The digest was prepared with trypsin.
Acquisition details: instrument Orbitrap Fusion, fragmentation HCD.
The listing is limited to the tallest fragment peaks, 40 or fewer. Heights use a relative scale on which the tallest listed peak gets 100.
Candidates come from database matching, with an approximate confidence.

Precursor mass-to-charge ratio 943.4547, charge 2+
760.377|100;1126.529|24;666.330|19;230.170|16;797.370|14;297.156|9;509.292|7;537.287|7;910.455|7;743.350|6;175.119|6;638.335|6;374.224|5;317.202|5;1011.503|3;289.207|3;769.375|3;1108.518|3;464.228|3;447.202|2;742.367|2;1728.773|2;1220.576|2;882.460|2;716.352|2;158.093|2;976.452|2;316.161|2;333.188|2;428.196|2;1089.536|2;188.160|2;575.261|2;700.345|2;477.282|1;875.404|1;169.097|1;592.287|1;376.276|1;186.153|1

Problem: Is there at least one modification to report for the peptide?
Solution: Yes. Present: a TMT 6/10/11-plex tag on the N-terminus.

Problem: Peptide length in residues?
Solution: Length: 15 residues.

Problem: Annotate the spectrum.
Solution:
- y1 +R, 175.12
- y3 +GT, 333.19
- y4 +M, 464.23
- y5 +Q, 592.29
- y7 +PA, 760.38
- y8 +D, 875.40
- y9 +T, 976.45
- y10 +L, 1089.54
- y11 +M, 1220.58
- b1 +[+229.1629]-S, 317.20
- b2 +G, 374.22
- b3 +Y, 537.29
- b4 +E, 666.33
- b5 +M, 797.37
- b6 +L, 910.46
- b7 +T, 1011.50
- b8 +D, 1126.53
- y1-NH3, 158.09
- y3-NH3, 316.16
- y4-NH3, 447.20
- y5-NH3, 575.26
- y7-H2O, 742.37
- y7-NH3, 743.35
- b8-H2O, 1108.52
- a1, 289.21
- a3, 509.29
- a4, 638.34
- a5, 769.38
- a6, 882.46
- internal PA, 169.10
- internal PAQ, 297.16
- internal PAQM, 428.20
- cleaved tag, 230.17

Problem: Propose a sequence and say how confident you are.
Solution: [+229.1629]-SGYEMLTDPAQMGTR
Reliability: 0.99

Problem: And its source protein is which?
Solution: Protein arginine methyltransferase NDUFAF7 homolog, mitochondrial (CG17726, Q9VGR2), residues 399 to 413.

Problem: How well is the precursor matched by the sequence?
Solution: Compared with the calculated m/z (943.4529), the error amounts to +1.9 ppm.

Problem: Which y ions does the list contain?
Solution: y1, y3, y4, y5, y7, y8, y9, y10 and y11.

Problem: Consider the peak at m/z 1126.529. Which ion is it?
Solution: The annotation at m/z 1126.529 is b8, which stands for the first 8 residues (SGYEMLTD), charge 1+.